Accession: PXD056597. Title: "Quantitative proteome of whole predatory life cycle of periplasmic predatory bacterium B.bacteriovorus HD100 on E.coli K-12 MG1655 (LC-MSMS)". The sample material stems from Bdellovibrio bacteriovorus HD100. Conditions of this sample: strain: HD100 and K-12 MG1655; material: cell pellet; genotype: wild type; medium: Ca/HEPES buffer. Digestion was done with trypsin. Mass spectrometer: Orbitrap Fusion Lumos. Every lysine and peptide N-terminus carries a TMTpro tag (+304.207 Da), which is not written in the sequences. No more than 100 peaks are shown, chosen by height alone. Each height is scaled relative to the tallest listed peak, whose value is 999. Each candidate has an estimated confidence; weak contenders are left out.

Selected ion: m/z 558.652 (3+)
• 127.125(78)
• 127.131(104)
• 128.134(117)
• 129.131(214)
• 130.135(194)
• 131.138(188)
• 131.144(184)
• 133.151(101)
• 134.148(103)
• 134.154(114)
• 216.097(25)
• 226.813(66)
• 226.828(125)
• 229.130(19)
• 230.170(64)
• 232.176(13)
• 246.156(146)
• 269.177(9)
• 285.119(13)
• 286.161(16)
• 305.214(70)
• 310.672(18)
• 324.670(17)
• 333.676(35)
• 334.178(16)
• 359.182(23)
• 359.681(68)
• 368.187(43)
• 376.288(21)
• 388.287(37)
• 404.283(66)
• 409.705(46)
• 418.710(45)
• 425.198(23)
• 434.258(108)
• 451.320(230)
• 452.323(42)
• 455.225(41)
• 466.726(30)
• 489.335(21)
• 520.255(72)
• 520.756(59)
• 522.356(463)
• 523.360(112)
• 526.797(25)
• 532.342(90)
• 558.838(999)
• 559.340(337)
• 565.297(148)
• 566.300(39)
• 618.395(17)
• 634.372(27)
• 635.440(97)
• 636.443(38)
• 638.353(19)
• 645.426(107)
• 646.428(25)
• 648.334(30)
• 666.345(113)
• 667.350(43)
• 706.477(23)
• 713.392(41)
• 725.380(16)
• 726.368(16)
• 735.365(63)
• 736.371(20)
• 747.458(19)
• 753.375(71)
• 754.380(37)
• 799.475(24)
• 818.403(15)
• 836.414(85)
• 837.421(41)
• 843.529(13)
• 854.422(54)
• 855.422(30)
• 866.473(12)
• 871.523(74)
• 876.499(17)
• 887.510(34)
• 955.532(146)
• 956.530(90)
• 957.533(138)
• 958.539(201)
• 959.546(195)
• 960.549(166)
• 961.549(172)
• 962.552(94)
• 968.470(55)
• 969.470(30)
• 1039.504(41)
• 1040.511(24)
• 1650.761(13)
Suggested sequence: EMTSTNAIAK
How sure: 99%
Other candidates: none close
Modifications: only the fixed ones
Formula: C59[13C]14H126N14[15N]4O23S
Calculated monoisotopic mass: 1672.9315 Da
Bond coverage: 9 of 9
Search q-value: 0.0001
Organism: Bdellovibrio bacteriovorus
Labelled peaks:
mz,ion
451.320,y1
522.356,y2
635.440,y3
706.477,y4
434.258,b1
565.297,b2
666.345,b3
753.375,b4
854.422,b5
968.470,b6
1039.504,b7
648.334,b3-H2O
735.365,b4-H2O
836.414,b5-H2O
638.353,a3
725.380,a4
216.097,internal-TN
305.214,tag ion
127.125,tag reporter
127.131,tag reporter
128.134,tag reporter
129.131,tag reporter
130.135,tag reporter
131.138,tag reporter
131.144,tag reporter
133.151,tag reporter
134.148,tag reporter
134.154,tag reporter
452.323,y1+i
523.360,y2+i
566.300,b2+i
636.443,y3+i
667.350,b3+i
736.371,b4-H2O+i
754.380,b4+i
837.421,b5-H2O+i
855.422,b5+i
969.470,b6+i
1040.511,b7+i